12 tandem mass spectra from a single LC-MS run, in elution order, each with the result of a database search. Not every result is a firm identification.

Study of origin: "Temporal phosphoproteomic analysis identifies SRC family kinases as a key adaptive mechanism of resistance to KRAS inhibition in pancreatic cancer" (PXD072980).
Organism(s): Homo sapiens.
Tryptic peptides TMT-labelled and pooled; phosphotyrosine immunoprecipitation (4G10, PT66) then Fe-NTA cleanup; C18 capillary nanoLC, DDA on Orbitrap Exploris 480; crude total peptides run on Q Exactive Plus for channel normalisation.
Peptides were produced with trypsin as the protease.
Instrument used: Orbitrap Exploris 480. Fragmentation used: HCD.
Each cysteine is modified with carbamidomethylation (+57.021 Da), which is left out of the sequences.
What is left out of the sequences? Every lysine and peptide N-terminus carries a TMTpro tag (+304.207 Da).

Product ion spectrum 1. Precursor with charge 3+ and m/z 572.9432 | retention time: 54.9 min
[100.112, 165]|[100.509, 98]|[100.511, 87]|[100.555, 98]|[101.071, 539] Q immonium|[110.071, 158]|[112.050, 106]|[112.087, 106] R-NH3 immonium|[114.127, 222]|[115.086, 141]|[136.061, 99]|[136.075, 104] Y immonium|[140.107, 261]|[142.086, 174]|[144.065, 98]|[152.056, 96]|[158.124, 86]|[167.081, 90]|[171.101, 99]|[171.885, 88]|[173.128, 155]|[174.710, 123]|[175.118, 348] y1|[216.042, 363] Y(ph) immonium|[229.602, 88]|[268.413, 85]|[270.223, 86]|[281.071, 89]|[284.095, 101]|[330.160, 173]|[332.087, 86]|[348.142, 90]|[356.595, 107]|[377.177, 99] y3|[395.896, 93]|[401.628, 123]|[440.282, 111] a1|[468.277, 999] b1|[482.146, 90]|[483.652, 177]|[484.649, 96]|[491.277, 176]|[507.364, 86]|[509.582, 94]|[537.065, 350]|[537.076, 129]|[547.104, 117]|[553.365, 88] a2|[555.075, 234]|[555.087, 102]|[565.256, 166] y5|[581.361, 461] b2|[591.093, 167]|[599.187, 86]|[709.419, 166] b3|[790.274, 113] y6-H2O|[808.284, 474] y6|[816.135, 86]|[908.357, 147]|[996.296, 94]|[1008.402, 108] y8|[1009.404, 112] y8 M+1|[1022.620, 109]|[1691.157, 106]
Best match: YIQTVY[Phospho]STSDR
Estimated confidence: confident
Other contenders: none close
Modified residues: phosphorylation on Y6 | Molecular formula: C66[13C]7H115N16[15N]2O27P | Observed mass: 1715.808 Da

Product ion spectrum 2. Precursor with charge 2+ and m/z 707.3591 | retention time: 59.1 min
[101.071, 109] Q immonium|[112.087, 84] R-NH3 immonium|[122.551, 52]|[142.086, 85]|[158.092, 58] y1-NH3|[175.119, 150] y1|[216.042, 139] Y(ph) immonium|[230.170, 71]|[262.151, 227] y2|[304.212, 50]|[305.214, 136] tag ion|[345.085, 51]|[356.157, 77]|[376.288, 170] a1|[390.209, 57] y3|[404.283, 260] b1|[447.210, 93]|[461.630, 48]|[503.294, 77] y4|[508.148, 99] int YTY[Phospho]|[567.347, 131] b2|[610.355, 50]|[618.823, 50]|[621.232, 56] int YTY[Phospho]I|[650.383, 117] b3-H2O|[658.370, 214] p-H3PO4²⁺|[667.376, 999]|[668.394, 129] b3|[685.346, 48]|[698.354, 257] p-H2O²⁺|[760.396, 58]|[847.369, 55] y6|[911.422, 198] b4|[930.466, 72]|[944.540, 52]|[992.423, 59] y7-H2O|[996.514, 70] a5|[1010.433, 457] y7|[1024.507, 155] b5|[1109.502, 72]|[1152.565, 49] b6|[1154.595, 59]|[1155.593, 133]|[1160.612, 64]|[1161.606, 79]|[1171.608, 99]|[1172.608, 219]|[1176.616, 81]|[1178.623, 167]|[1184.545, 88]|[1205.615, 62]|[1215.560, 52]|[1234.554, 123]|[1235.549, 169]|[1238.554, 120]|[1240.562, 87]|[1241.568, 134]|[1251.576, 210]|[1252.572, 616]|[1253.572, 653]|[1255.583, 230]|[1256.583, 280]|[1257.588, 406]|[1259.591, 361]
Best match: VYTY[Phospho]IQSR
Estimated confidence: confident
Other contenders: none close
Modified residues: phosphorylation on Y4 | Molecular formula: C55[13C]7H98N13[15N]2O20P | Observed mass: 1412.704 Da

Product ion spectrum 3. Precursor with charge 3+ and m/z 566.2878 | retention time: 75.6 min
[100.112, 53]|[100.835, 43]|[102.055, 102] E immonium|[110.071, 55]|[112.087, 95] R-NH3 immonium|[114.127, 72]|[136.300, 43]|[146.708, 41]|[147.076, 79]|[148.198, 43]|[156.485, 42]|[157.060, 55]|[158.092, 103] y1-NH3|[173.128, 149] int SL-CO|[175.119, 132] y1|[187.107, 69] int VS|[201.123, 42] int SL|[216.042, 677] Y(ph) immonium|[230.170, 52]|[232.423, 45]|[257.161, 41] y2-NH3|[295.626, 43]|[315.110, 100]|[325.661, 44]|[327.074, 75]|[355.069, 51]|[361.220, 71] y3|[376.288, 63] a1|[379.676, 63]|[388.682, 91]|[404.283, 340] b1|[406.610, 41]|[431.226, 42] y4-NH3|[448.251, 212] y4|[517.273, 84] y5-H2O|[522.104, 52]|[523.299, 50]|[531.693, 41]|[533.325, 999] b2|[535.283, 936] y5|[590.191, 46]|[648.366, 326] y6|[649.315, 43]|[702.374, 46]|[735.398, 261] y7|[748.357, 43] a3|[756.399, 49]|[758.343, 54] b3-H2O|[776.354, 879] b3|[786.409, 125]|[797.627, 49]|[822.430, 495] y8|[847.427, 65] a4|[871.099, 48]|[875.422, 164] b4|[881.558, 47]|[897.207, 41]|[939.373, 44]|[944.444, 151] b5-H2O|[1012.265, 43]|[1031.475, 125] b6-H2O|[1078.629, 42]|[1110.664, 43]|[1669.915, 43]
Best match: VEY[Phospho]VSSLSSSVR
Estimated confidence: confident
Other contenders: none close
Modified residues: phosphorylation on Y3 | Molecular formula: C64[13C]7H119N16[15N]2O27P | Observed mass: 1695.842 Da

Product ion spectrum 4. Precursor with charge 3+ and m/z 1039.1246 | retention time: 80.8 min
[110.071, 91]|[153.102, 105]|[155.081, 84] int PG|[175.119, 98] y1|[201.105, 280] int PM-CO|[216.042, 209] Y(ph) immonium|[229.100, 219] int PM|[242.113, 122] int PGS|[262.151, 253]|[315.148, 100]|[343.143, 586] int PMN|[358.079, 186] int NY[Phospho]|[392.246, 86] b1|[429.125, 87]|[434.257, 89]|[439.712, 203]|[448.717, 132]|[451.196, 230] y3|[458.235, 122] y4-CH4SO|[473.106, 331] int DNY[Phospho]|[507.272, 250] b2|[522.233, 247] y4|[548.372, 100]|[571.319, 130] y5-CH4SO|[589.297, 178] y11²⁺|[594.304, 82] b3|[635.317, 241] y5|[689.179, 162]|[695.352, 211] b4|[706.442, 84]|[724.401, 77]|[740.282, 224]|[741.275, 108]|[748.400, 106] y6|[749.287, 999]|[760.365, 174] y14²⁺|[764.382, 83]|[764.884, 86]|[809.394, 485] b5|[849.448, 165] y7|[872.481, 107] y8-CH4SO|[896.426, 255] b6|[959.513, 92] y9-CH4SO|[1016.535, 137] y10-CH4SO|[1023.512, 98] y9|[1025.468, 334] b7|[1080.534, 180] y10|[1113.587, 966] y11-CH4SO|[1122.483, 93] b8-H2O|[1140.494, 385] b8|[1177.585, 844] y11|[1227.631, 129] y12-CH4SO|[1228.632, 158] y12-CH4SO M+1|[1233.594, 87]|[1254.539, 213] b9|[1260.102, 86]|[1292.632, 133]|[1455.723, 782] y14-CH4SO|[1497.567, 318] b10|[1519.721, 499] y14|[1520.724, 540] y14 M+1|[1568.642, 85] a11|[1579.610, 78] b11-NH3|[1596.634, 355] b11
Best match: SDSTNSEDNY[Phospho]VPMNPGSSTLLAM[Oxidation]ER
Estimated confidence: confident
Other contenders: none close
Modified residues: phosphorylation on Y10 and oxidation on M23 | Molecular formula: C118[13C]7H201N32[15N]2O52PS2 | Observed mass: 3114.352 Da

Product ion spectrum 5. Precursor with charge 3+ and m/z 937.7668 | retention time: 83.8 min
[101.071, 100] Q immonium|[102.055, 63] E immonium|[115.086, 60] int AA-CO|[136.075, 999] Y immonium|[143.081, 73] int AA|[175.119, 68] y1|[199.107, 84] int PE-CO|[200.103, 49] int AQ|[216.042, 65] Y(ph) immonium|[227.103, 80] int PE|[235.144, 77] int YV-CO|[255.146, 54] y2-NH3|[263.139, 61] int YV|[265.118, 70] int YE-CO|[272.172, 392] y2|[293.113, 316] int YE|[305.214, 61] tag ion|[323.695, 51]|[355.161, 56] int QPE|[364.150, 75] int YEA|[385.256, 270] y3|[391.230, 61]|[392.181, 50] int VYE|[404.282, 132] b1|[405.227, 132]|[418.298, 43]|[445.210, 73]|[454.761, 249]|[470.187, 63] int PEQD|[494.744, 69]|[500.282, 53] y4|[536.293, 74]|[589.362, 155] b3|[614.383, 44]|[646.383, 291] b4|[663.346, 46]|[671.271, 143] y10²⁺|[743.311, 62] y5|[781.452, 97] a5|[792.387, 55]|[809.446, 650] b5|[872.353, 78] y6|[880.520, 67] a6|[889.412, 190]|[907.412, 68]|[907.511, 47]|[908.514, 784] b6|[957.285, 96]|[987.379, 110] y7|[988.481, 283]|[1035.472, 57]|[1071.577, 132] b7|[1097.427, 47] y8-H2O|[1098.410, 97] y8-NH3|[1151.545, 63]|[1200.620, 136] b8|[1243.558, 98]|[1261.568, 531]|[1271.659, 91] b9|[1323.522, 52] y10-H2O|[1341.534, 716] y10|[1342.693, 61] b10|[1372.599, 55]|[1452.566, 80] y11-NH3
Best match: VGQGYVYEAAQPEQDEY[Phospho]DIPR
Estimated confidence: confident
Other contenders: none close
Modified residues: phosphorylation on Y17 | Molecular formula: C115[13C]7H181N28[15N]2O44P | Observed mass: 2810.279 Da

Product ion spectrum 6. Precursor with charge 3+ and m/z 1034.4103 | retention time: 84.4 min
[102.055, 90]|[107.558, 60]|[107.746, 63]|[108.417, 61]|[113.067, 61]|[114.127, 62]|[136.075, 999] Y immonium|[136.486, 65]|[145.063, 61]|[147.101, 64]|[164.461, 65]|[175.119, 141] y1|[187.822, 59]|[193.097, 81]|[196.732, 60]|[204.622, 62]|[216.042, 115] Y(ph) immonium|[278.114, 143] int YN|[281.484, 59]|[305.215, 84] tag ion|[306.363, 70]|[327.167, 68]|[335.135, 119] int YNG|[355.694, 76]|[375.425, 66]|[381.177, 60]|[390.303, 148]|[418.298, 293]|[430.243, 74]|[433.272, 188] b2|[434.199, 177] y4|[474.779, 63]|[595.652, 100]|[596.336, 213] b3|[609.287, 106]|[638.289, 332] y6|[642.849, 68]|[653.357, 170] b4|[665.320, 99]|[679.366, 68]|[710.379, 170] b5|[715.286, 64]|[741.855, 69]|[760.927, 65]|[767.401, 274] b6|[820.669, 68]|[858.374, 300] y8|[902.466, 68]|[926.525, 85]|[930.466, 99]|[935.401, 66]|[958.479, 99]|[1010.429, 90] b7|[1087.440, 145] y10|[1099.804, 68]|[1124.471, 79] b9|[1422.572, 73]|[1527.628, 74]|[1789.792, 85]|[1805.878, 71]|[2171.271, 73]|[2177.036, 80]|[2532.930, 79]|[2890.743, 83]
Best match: GAYGGGY[Phospho]GGYDDYNGYNDGYGFGSDR
Estimated confidence: leaning
Other contenders: none close
Observed mass: 3100.209 Da

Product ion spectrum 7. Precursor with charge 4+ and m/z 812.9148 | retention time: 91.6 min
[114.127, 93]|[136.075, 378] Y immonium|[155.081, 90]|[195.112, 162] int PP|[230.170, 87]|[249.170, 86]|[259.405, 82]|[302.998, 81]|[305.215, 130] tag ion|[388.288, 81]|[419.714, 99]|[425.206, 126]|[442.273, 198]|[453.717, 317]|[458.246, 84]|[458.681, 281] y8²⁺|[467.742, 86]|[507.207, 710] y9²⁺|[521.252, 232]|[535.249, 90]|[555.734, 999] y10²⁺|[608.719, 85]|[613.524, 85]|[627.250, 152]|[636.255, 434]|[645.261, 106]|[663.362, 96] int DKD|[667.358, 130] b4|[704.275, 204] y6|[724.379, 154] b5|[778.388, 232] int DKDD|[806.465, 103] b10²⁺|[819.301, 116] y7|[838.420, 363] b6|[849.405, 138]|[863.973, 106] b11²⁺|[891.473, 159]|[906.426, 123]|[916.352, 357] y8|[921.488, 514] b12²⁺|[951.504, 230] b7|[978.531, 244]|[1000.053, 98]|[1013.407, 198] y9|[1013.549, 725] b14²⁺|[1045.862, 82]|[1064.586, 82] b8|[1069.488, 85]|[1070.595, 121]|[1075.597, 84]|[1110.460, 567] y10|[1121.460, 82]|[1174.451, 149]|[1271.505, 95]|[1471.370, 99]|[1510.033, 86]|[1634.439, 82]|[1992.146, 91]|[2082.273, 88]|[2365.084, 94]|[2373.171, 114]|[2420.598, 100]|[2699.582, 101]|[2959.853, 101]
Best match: SSSTGNLLDKDDLAIPPPDY[Phospho]GAASR
Estimated confidence: confident
Other contenders: none close
Modified residues: phosphorylation on Y20 | Molecular formula: C125[13C]14H225N32[15N]4O50P | Observed mass: 3247.630 Da

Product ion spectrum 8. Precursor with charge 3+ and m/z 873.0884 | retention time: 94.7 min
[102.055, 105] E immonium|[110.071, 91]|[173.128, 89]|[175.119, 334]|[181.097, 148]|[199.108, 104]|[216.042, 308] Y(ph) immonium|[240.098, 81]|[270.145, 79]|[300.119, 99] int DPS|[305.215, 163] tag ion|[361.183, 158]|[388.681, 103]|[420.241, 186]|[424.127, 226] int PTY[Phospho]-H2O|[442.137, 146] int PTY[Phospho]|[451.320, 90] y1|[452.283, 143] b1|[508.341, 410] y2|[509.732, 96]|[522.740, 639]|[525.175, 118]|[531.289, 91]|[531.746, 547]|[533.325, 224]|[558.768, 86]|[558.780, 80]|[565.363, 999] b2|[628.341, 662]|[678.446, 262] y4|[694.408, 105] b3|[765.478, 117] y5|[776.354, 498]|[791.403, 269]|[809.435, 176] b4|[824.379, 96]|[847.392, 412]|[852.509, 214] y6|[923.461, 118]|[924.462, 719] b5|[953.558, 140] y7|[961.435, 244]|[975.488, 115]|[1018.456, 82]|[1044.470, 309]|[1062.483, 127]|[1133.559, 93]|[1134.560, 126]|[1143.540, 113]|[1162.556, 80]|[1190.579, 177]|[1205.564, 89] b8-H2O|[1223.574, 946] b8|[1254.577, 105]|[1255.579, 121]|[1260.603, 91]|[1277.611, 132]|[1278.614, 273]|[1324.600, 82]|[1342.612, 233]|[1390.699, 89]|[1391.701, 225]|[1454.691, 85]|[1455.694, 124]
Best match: FLEDDPSDPTY[Phospho]TSSLGGK
Estimated confidence: fairly confident
Other contenders: FLEDDPSDPT[Phospho]YTSSLGGK, doubtful
The doubt is over which residue is modified.
Modified residues: phosphorylation on Y11 | Molecular formula: C100[13C]14H176N21[15N]4O42P | Observed mass: 2616.243 Da

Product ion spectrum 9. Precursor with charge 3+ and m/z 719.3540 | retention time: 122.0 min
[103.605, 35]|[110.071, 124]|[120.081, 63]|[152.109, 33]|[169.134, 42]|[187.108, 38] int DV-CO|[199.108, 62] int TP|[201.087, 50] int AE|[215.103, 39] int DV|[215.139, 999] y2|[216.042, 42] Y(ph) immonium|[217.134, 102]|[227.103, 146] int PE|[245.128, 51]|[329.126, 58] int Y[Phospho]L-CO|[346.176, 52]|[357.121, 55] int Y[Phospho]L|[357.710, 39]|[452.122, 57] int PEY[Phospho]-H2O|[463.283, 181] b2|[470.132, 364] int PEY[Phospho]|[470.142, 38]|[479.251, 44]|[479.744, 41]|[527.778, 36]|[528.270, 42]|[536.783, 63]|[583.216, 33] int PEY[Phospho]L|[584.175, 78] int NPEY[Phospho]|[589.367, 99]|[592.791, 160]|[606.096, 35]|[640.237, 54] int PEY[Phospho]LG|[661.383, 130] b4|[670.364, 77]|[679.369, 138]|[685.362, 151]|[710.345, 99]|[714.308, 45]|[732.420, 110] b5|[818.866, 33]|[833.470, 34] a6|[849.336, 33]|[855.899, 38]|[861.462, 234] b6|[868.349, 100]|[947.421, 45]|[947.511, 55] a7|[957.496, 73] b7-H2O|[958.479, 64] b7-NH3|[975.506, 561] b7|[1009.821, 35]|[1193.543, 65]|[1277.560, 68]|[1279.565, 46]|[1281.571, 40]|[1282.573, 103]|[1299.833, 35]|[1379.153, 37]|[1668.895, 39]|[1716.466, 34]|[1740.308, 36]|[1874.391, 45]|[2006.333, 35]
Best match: GTPTAENPEY[Phospho]LGLDVPV
Estimated confidence: fairly confident
Other contenders: none close
Modified residues: phosphorylation on Y10 | Molecular formula: C87[13C]7H148N19[15N]2O34P | Observed mass: 2155.040 Da

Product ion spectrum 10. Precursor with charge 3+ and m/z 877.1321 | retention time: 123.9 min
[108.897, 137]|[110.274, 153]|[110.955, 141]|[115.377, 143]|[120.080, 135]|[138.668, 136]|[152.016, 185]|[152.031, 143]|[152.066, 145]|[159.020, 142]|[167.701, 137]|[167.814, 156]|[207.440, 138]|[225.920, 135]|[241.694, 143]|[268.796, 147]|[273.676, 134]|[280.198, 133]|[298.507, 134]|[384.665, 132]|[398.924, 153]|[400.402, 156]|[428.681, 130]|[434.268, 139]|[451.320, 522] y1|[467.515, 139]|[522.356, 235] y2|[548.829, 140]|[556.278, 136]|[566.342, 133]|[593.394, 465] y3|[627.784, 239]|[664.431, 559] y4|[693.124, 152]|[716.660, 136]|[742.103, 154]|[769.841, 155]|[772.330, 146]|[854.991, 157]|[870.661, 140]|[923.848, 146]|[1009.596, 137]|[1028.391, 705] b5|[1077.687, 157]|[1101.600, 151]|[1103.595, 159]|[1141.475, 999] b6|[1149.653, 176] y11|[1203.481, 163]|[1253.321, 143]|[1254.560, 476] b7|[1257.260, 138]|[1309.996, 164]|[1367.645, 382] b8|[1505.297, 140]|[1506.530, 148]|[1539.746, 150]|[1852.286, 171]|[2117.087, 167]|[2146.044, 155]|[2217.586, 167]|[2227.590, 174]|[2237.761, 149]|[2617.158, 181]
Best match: SY[Phospho]DYDLIIIGGGSGGLAAAK
Estimated confidence: tentative
Other contenders: SYDY[Phospho]DLIIIGGGSGGLAAAK, tentative
The doubt is over which residue is modified.
Observed mass: 2628.374 Da

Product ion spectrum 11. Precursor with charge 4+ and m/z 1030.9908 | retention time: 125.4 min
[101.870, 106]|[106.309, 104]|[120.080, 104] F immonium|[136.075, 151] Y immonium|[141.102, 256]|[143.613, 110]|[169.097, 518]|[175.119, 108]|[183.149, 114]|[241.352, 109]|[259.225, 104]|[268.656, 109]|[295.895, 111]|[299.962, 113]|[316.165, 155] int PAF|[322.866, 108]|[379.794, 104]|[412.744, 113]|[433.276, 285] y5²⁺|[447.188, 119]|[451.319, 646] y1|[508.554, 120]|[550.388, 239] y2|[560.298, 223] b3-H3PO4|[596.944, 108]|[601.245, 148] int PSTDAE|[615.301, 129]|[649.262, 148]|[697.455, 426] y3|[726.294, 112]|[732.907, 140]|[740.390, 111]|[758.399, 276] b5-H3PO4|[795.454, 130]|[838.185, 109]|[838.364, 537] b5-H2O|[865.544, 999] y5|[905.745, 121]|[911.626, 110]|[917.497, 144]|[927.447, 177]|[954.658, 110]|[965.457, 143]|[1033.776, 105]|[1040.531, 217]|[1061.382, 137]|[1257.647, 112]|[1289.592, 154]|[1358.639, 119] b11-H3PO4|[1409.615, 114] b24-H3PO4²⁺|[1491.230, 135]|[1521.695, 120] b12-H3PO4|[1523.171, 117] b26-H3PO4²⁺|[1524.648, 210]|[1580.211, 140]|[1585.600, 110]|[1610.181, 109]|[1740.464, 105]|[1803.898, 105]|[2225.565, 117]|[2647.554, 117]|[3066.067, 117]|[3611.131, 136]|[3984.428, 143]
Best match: DAS[Phospho]PTPSTDAEYPANGSGADRIY[Phospho]DLNIPAFVK
Estimated confidence: leaning
Other contenders: DAS[Phospho]PTPSTDAEYPANGS[Phospho]GADRIYDLNIPAFVK, doubtful
The doubt is over which residue is modified.
Observed mass: 4119.934 Da

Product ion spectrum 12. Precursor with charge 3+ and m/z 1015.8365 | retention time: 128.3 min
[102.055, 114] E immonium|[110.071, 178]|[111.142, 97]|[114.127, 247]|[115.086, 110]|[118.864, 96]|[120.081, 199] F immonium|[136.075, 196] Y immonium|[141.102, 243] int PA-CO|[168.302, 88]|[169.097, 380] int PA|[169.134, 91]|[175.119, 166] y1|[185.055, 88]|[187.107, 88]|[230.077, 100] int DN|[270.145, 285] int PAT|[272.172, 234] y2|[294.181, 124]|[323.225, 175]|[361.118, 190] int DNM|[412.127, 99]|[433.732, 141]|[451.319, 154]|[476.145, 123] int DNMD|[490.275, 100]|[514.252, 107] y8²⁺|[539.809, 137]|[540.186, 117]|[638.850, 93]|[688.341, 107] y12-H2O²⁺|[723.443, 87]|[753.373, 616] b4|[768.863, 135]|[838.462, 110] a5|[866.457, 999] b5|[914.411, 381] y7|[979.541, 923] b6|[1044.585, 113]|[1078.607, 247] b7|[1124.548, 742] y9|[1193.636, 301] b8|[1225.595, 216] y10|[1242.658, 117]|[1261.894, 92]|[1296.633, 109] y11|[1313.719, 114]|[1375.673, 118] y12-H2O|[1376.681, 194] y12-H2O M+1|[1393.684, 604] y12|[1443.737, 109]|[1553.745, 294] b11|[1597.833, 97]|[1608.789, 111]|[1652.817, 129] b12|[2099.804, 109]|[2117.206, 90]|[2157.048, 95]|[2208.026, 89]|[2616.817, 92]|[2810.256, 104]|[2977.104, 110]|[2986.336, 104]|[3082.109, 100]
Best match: EFGDLLVDNMDVPATPLSAY[Phospho]QIPR
Estimated confidence: confident
Other contenders: none close
Modified residues: phosphorylation on Y20 | Molecular formula: C127[13C]7H211N30[15N]2O44PS | Observed mass: 3044.488 Da